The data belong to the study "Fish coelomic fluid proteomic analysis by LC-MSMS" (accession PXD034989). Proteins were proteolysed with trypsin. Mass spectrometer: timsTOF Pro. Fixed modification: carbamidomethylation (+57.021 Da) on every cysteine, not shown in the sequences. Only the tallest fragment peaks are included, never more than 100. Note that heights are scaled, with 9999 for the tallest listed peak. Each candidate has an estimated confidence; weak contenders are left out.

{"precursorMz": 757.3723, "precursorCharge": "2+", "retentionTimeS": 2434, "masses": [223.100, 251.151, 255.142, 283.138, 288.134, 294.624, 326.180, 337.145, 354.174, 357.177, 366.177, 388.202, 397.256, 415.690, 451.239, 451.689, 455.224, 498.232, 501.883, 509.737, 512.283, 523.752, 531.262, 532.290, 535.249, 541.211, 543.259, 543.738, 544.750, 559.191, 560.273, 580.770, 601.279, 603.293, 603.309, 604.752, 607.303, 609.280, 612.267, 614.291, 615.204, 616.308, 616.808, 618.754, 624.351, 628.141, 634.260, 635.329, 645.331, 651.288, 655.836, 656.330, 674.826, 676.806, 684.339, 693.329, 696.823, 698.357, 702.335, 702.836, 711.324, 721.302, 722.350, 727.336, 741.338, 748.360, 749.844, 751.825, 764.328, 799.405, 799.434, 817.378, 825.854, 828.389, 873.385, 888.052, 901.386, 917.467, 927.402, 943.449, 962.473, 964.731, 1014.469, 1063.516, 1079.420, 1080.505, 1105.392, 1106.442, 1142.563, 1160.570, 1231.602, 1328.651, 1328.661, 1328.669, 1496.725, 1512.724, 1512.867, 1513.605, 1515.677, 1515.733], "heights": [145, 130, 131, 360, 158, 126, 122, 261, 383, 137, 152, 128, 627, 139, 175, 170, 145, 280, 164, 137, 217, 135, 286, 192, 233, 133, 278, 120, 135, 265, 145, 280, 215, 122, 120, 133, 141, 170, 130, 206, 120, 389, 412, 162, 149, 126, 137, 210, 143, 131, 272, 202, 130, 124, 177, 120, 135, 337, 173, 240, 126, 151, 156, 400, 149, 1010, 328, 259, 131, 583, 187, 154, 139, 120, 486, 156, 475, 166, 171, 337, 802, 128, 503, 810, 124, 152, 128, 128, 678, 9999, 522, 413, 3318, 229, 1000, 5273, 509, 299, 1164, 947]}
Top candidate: ANPAPTYTWDHLK
Estimated confidence: almost certain, 99%
Also possible: none
Modifications: none | Calculated monoisotopic mass: 1512.7361 Da | Error: -4.0 ppm | Intensity explained: 51% | Backbone bonds with an ion: 9 of 12 | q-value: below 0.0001 | Residues whose order the peaks leave open: A1-N2, H11-K13
Ions assigned:
1160.570: y9
1328.661: y11
748.360: precursor-H2O 2+
1063.516: y8
962.473: y7
1142.563: y9-H2O
397.256: y3
799.405: y6
1231.602: y10
616.808: y10 2+ M+1
616.308: y10 2+
354.174: b4
283.138: b3
698.357: y5
655.836: y11-H2O 2+
337.145: b4-NH3
535.249: b6-NH3
512.283: y4
656.330: y11-NH3 2+
451.239: b5
288.134: int(TW)
366.177: int(DHL)
607.303: y10-H2O 2+
523.752: y8-NH3 2+
255.142: a3
251.151: int(HL)
326.180: a4